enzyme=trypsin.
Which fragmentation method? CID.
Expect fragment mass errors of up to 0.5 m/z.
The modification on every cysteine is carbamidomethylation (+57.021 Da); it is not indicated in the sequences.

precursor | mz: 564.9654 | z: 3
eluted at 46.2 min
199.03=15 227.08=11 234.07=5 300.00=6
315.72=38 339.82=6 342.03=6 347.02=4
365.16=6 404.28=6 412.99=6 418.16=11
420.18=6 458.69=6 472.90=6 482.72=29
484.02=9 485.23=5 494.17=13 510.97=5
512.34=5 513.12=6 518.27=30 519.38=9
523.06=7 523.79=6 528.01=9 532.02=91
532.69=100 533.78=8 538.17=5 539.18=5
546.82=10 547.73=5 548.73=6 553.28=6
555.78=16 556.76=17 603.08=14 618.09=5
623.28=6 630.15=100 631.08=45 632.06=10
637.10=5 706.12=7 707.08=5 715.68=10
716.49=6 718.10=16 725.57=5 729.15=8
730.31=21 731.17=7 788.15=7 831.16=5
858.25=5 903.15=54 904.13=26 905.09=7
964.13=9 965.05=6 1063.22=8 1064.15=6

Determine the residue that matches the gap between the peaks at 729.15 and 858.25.
Observed difference: 129.10. Matching residue: glutamate (E). Residue mass: 129.04.

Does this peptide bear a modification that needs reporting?
None.

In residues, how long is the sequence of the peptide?
Its length is 16 residues.

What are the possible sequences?
LGHADLVEEVPLGESK
Estimated probability: 99%

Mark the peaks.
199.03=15[none] 227.08=11[none] 234.07=5[y2] 300.00=6[none]
315.72=38[y6++] 339.82=6[none] 342.03=6[none] 347.02=4[none]
365.16=6[none] 404.28=6[none] 412.99=6[none] 418.16=11[b8++]
420.18=6[y4] 458.69=6[none] 472.90=6[none] 482.72=29[b9++]
484.02=9[none] 485.23=5[none] 494.17=13[b5 or y9++] 510.97=5[none]
512.34=5[none] 513.12=6[none] 518.27=30[none] 519.38=9[none]
523.06=7[none] 523.79=6[none] 528.01=9[none] 532.02=91[none]
532.69=100[b10++] 533.78=8[none] 538.17=5[none] 539.18=5[none]
546.82=10[none] 547.73=5[none] 548.73=6[none] 553.28=6[none]
555.78=16[none] 556.76=17[none] 603.08=14[none] 618.09=5[none]
623.28=6[none] 630.15=100[y6] 631.08=45[y6 13C] 632.06=10[none]
637.10=5[b12++] 706.12=7[b7] 707.08=5[none] 715.68=10[none]
716.49=6[none] 718.10=16[none] 725.57=5[none] 729.15=8[y7]
730.31=21[b14++] 731.17=7[none] 788.15=7[none] 831.16=5[none]
858.25=5[y8] 903.15=54[none] 904.13=26[none] 905.09=7[none]
964.13=9[b9] 965.05=6[b9 13C] 1063.22=8[none] 1064.15=6[none]

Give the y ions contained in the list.
y2, y4, y6, y7 and y8.

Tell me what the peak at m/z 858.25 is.
The m/z 858.25 peak is y8, meaning the last 8 residues (EVPLGESK), charge 1+.

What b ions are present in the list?
b7, b8, b9, b10, b12 and b14.

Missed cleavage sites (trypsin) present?
Missed cleavages: none.